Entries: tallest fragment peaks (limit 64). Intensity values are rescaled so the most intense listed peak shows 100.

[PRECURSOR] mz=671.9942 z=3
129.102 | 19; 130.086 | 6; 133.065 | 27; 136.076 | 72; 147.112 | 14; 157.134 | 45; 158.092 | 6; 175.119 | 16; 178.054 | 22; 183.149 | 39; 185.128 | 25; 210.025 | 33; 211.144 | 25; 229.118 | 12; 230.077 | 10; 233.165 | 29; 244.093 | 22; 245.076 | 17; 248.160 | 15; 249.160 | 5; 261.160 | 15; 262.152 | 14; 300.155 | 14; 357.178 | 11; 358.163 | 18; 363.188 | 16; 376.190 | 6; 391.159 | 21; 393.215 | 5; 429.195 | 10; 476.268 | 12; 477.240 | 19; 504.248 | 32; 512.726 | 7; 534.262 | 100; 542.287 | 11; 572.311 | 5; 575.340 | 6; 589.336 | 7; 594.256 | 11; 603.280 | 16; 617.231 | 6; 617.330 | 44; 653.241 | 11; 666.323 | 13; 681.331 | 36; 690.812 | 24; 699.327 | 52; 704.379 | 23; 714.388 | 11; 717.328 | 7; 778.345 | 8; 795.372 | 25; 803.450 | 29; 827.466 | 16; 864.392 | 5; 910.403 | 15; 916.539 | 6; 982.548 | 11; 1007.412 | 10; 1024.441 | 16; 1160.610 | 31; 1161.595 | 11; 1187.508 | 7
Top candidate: IFDQLPLYNDNFGSQSR
Assignment confidence: 99%
Chemical formula: C90H132N24O29
Error: +0.8 ppm
Intensity explained: 61%
Cleavages seen: 14 of 16
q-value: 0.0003
Labelled peaks: {"imm. Y": 136.076, "y_1-NH3": 158.092, "y_1": 175.119, "int LP-CO": 183.149, "int LP": 211.144, "int ND": 230.077, "a_2": 233.165, "int DQ": 244.093, "b_2": 261.160, "y_2": 262.152, "int DQL": 357.178, "b_3": 376.190, "int FDQ": 391.159, "y_4": 477.240, "b_4": 504.248, "y_9++": 512.726, "y_5": 534.262, "a_5": 589.336, "y_10++": 594.256, "int PLYND": 603.280, "b_5": 617.330, "precursor-NH3+++": 666.323, "y_6": 681.331, "y_12-NH3++": 690.812, "y_12++": 699.327, "b_6": 714.388, "y_7-NH3": 778.345, "y_7": 795.372, "b_7": 827.466, "y_8": 910.403, "y_9-NH3": 1007.412, "y_9": 1024.441, "y_10": 1187.508}

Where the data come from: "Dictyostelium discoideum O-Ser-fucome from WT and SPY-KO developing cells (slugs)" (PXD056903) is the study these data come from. Sampled organism(s): Dictyostelium discoideum. Conditions of this sample: strain: AX3; genotype: wild type; treatment: immunoprecipitation with anti-O-Ser-fucose antibody; extract: anti-FOS immunoprecipitate. The proteins had been digested by trypsin. The mass spectrometer used was Q Exactive Plus, with HCD as the fragmentation method.